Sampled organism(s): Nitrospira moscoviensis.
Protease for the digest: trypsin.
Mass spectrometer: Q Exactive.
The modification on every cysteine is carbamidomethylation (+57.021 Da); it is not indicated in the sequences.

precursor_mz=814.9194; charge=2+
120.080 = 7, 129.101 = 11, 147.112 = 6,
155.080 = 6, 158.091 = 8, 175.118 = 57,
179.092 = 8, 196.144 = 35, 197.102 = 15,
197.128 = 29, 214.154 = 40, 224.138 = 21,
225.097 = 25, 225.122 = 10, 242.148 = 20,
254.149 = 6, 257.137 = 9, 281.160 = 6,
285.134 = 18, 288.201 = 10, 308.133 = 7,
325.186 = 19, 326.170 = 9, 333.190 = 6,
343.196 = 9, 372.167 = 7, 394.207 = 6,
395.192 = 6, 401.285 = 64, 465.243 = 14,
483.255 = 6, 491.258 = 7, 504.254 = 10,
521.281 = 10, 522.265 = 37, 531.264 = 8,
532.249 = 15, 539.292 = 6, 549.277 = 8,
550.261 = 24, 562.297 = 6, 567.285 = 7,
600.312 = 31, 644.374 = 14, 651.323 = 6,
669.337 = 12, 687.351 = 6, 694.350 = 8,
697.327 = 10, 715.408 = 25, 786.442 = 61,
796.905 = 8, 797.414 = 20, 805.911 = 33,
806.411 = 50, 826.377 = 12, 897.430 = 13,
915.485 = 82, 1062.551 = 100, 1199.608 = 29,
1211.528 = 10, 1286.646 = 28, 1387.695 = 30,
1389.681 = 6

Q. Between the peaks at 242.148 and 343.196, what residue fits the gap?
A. Gap 101.048: threonine (T), residue mass 101.048.

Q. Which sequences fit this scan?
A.
- QLTSHFEAAQDLLR (0.99)

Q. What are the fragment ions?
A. y1 (175.118); y2 (288.201); y3 (401.285); y5 (644.374); y6 (715.408); y7 (786.442); y8 (915.485); y9 (1062.551); y10 (1199.608); y10(2+) (600.312); y11 (1286.646); y12 (1387.695); y12(2+) (694.350); b2 (242.148); b3 (343.196); b5 (567.285); y1-NH3 (158.091); b2-H2O (224.138); b2-NH3 (225.122); b3-H2O (325.186); b3-NH3 (326.170); b5-H2O (549.277); b5-NH3 (550.261); b6-NH3 (697.327); b7-NH3 (826.377); b11-NH3 (1211.528); a2 (214.154); a5 (539.292); precursor-H2O(2+) (805.911); precursor-NH3(2+) (806.411); int(SH-CO) (197.102); int(SH) (225.097); int(HF-CO) (257.137); int(HF) (285.134); int(SHF) (372.167); imm(F) (120.080)

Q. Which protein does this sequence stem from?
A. DUF5667 domain-containing protein (NITMOv2_1023, A0A0K2G948), residues 94 to 107.

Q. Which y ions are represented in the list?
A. y1, y2, y3, y5, y6, y7, y8, y9, y10, y11 and y12.